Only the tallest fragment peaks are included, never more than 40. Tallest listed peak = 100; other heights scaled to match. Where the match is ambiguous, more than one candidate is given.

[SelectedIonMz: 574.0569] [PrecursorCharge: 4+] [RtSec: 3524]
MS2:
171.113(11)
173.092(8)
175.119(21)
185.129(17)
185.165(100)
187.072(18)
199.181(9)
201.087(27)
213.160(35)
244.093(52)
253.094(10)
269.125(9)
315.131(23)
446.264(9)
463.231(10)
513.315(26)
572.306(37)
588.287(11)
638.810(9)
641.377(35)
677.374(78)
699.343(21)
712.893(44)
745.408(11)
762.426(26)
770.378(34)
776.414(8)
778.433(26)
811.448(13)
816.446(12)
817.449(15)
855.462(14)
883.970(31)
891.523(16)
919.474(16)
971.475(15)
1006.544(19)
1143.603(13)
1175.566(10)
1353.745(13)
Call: VLGGEAGGEVAPIHDLHGAPAGLR
ID confidence: firm
Modified residues: none; Elemental formula: C100H161N31O31; Calculated monoisotopic mass: 2292.1975 Da; Share of listed intensity explained: 77%; Bonds covered: 13 of 23; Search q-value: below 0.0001; Organism: Paracoccus denitrificans; Residues the ladder does not order: V1-L2, G3-A6, G8-E9, P12-I13, G18-A19, P20-L23
Peak labels:
185.165: a2
677.374: y13^2+
244.093: int. GGE
712.893: y14^2+
572.306: y11^2+
641.377: y7
213.160: b2
883.970: y18^2+
201.087: int. EA
778.433: y8
513.315: y5
762.426: y15^2+
315.131: int. GGEA
175.119: y1
1006.544: y10
187.072: int. GE
891.523: y9
855.462: y17^2+
1143.603: y11
1353.745: y13
171.113: int. LG
463.231: int. PIHD
253.094: int. HD
446.264: y9^2+
173.092: int. EA-28

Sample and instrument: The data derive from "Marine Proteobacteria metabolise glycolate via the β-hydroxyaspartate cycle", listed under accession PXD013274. Sample: Paracoccus denitrificans PD1222. Recorded for this sample: strain: PD1222; material: cells; time: mid-exponential phase; extract: SDS lysate, tryptic peptides (SP3). The digesting enzyme was trypsin. Instrument = Q Exactive.